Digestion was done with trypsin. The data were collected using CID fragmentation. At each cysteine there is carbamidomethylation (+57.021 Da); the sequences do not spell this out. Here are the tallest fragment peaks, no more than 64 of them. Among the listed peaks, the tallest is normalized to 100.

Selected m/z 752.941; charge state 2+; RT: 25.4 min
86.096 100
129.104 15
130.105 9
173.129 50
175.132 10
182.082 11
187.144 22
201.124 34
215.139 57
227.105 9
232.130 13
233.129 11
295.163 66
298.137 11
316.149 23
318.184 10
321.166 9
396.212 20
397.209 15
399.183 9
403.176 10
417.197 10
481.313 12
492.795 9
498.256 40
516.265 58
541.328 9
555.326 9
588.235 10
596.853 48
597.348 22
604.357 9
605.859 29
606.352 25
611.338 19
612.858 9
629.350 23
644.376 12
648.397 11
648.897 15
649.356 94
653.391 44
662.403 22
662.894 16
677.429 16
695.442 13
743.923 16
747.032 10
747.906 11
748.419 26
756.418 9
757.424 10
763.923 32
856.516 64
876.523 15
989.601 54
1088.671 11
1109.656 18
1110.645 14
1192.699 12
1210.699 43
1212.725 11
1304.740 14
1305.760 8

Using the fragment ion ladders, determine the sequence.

Precursor neutral mass is 1503.867 Da (m/z 752.941, charge state 2+).

Starting from water plus a proton (19.018), the y series reads from the C-terminus:
y1 182.082: +163.064 = Y
y2 295.163: +113.081 = L/I
y3 396.212: +101.049 = T
y(n) 649.356: +253.144 = possibly P + R (order not shown)
y(n) 748.419: +99.063 = V
y(n) 876.523: +128.104 = K
y(n) 989.601: +113.078 = L/I
y(n) 1088.671: +99.070 = V
y(n) 1304.740: +216.069 = possibly D + T, or E + S (order not shown)
Beyond the last y ion, up to the whole peptide (MH+): 200.13 = possibly L/I + S, or T + V (order not shown)

Here is the b series, read from the N-terminus and starting from a proton (1.007):
b2 201.124: +200.117 = possibly L/I + S, or T + V (order not shown)
b3 316.149: +115.025 = D
b4 417.197: +101.048 = T
b5 516.265: +99.068 = V
b6 629.350: +113.085 = L/I
b8 856.516: +227.166 = possibly K + V (order not shown)
b(n) 1109.656: +253.140 = possibly P + R (order not shown)
b(n) 1210.699: +101.043 = T
From the final b ion to the full peptide (MH+, water subtracted): 276.17 = possibly L/I + Y (order not shown)

Together the steps give {200.117}DTVLKV{253.140}TLY, with each open stretch written as its mass. Each L may be isoleucine.

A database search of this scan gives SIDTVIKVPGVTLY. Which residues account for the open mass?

200.117: SI, 200.116 by calculation
253.140: PGV, 253.143 by calculation
Whole peptide: calculated 1503.855 Da, measured 1503.867.

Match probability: 0.99
Explained peaks: immonium L/I 86.096 | y6 649.356 | y2 295.163 | b8 856.516 | b5 516.265 | int(TL) 215.139 | y9 989.601 | a2 173.129 | b12-18(2+) 596.853 | b13-18(2+) 653.391 | b12 1210.699 | b5-18 498.256 | b2 201.124 | b12(2+) 605.859 | y7 748.419 | b3 316.149 | b6 629.350 | b13(2+) 662.403 | b12-17(2+) 597.348 | int(TL-28) 187.144 | y3 396.212 | b6-18 611.338 | b11 1109.656 | precursor-18(2+) 743.923 | y8 876.523 | y12 1304.740 | y12-17(2+) 644.376 | b12-18 1192.699 | y1 182.082 | b3-18 298.137 | y10 1088.671 | b4 417.197 | b11(2+) 555.326 | b4-18 399.183 | b13-18 1305.760